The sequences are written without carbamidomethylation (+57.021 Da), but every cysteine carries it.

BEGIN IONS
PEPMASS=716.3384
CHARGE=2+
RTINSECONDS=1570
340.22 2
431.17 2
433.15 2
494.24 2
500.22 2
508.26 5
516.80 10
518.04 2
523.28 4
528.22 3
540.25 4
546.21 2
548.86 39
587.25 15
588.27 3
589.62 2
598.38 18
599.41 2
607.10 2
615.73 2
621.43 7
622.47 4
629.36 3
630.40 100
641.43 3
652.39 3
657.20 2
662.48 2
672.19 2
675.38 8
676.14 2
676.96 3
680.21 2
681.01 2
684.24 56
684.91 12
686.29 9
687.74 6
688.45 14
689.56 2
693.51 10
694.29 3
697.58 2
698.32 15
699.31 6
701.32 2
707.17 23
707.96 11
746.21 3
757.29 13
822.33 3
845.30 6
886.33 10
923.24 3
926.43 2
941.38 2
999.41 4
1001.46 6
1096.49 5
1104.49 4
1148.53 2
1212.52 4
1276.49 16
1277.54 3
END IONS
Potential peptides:
1) GDYPLEAVRM(ox)QH - near certain
PTMs: oxidation on M10; Elemental formula: C61H94N18O20S; Matched intensity: 53%; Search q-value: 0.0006
Assignments: 431.17 (y3), 433.15 (b4), 528.22 (b5-H2O), 546.21 (b5), 548.86 (y9 2+), 587.25 (y4), 588.27 (y4 isotope), 630.40 (y10 2+), 657.20 (b6-H2O), 686.29 (y5), 687.74 (y11 2+), 707.17 (p-H2O 2+), 746.21 (b7), 757.29 (y6), 845.30 (b8), 886.33 (y7), 999.41 (y8), 1001.46 (b9), 1096.49 (y9), 1148.53 (b10), 1276.49 (b11), 1277.54 (b11 isotope)

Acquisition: The sample: run type: standard; material: synthetic tryptic peptide pool. Instrument: Orbitrap Fusion ETD (fragmentation by CID). The fragment scans are low resolution (about ±0.5 m/z). Sample: chemically synthesised peptides.